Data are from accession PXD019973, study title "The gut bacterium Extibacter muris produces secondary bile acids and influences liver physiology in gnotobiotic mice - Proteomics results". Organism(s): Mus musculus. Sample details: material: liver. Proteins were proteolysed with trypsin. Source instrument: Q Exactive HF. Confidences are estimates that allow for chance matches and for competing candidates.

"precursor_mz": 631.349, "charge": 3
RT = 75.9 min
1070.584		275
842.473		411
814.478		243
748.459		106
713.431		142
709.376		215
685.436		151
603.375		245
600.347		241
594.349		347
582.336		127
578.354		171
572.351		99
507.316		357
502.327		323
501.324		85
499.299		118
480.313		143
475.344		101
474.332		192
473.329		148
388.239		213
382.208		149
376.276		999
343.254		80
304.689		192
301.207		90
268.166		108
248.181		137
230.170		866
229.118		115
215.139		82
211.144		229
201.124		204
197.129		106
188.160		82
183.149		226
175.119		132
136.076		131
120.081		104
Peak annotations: y1 376.276; intact tag 230.170; b7 842.473; y2 507.316; y3 594.349; b9 1070.584; a7 814.478; b5 600.347; y4 709.376; a6 685.436; b6 713.431; b5-H2O 582.336; b4 499.299; a5 572.351
Top candidate: RTLQTLEIDLDSMK(tmt) - 99%
Modified residues: a TMT 6/10/11-plex tag on K14 | Chemical formula: C78[13C]4H143N20[15N]O27S | Theoretical neutral mass: 1891.0288 Da | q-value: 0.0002 | Stretches of unproven order: R1-Q4, I8-D9